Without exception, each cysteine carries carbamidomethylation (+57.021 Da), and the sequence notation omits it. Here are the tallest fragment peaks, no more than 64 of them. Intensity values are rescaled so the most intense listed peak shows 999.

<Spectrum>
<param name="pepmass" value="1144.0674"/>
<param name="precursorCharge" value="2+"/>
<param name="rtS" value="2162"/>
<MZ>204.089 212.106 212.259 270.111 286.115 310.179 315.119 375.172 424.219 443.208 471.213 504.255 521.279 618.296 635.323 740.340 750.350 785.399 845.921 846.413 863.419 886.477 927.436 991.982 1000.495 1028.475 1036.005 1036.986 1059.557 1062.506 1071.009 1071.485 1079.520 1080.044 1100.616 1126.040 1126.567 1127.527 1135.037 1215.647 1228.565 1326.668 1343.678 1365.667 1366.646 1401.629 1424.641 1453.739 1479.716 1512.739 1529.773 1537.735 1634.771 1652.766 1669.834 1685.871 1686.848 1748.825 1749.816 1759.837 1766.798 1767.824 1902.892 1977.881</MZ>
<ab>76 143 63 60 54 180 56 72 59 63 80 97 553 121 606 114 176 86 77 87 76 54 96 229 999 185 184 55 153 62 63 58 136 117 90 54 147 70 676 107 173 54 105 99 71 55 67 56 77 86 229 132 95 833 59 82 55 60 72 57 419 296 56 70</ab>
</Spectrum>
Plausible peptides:
1. ESAPGCGVWQRPVIDNPNYK: very high
Elemental formula: C100H151N29O31S
Monoisotopic mass: 2286.0852 Da
Mass error: +15.3 ppm
Matched intensity: 70%
Cleavages seen: 15 of 19
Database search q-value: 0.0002
Protein: Calnexin (CANX, P27824)
Residues: 361-380
Species: Homo sapiens
Residues the ladder does not order: G5-C6, G7-V8, W9-Q10, P12-V13
Fragment annotation: 270.111 [b3-H2O], 310.179 [y2], 424.219 [y3], 504.255 [y4-NH3], 521.279 [y4], 618.296 [y5-NH3], 635.323 [y5], 750.350 [y6], 846.413 [y7-NH3], 863.419 [y7], 991.982 [y17-NH3++], 1000.495 [y17++], 1036.005 [y18++], 1059.557 [y9], 1071.009 [b19++], 1079.520 [y19++], 1135.037 [p-H2O++], 1215.647 [y10], 1228.565 [b11], 1326.668 [y11-NH3], 1512.739 [y12-NH3], 1529.773 [y12], 1537.735 [b14], 1634.771 [b15-H2O], 1652.766 [b15], 1685.871 [y14], 1748.825 [b16-H2O], 1749.816 [b16-NH3], 1766.798 [b16], 1902.892 [y16]

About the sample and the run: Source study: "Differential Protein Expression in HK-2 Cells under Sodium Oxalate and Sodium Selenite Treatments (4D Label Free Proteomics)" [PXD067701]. Sample: Homo sapiens. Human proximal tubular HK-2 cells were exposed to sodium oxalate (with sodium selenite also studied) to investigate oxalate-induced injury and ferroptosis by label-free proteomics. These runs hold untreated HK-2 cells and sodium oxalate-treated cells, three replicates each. Experimental condition: strain: HK-2; material: cells; treatment: sodium oxalate. The protein sample was treated with trypsin for digestion. Fragmentation was carried out by HCD, with Q Exactive as the instrument.